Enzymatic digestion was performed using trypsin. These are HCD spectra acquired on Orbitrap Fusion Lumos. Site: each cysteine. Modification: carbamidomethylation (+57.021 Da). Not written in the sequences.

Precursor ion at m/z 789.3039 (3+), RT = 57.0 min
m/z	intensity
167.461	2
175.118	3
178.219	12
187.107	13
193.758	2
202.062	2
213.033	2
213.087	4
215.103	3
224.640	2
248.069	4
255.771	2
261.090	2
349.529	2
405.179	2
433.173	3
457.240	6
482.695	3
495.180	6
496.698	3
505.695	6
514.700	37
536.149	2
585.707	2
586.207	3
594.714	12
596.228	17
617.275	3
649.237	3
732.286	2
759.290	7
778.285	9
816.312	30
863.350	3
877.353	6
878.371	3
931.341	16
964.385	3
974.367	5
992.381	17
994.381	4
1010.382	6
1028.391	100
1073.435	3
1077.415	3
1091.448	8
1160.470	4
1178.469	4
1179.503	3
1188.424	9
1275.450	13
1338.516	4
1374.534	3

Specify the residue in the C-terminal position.
Arginine (R).

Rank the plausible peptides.
DVK[+114.0429]CDMEVSCPDGYTCCR
P(correct): 99%

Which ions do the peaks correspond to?
175.118 y1, 187.107 a2, 213.087 int PD, 215.103 b2, 248.069 int SC, 261.090 int ME, 433.173 int PDGY, 457.240 b3, 495.180 y3, 496.698 b7^2, 505.695 y8-H2O^2, 514.700 y8^2, 536.149 int CDME, 585.707 y9-H2O^2, 586.207 y9-NH3^2, 594.714 y9^2, 596.228 y4, 617.275 b4, 759.290 y5, 816.312 y6, 931.341 y7, 964.385 a7, 974.367 b7-H2O, 992.381 b7, 1010.382 y8-H2O, 1028.391 y8, 1073.435 b8-H2O, 1091.448 b8, 1160.470 b9-H2O, 1188.424 y9, 1275.450 y10, 1338.516 b10, 1374.534 y11

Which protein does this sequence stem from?
Progranulin (GRN, P28799), residues 281 to 298.

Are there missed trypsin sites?
Zero.

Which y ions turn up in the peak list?
y1, y3, y4, y5, y6, y7, y8, y9, y10 and y11.